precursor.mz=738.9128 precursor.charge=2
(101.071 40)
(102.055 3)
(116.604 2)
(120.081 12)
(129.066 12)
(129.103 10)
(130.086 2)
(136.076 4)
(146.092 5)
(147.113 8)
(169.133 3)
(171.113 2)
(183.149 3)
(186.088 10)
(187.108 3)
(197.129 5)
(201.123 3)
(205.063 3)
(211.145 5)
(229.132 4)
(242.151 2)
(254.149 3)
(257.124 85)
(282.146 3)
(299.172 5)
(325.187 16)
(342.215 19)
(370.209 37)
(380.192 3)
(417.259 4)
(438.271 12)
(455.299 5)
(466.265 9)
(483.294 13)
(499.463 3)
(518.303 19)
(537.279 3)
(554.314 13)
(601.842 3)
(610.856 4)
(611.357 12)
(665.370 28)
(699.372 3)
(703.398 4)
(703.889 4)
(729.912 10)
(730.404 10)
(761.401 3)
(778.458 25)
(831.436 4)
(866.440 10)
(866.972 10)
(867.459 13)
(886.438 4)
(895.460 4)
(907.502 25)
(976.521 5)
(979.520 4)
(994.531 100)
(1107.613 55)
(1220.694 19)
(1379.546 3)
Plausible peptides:
  AGQLLSELFTNRK, 80%
  AGQLISELFTNRK, 15%
These differ only by I and L, which have the same mass.
Peak assignments, taking the likeliest candidate: 994.531 is y8, 257.124 is b3, 1107.613 is y9, 101.071 is a2, 370.209 is b4, 665.370 is y5, 778.458 is y6, 907.502 is y7, 518.303 is y4, 1220.694 is y10, 342.215 is a4, 554.314 is y9 2+, 483.294 is b5, 129.066 is b2, 120.081 is imm. F, 129.103 is y1-H2O, 186.088 is int(GQ), 730.404 is p-NH3 2+, 729.912 is p-H2O 2+, 466.265 is b5-NH3, 147.113 is y1, 299.172 is int(GQL), 976.521 is y8-H2O, 455.299 is a5, 610.856 is y10 2+, 703.398 is y12 2+, 417.259 is y3, 229.132 is a3, 699.372 is b7, 201.123 is int(LS), 102.055 is imm. E, 601.842 is y10-H2O 2+, 130.086 is y1-NH3, 242.151 is int(QL)

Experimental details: Source species: Homo sapiens. Sample conditions: method: Q Exactive, LC-MS/MS. Digested with trypsin. These are HCD spectra.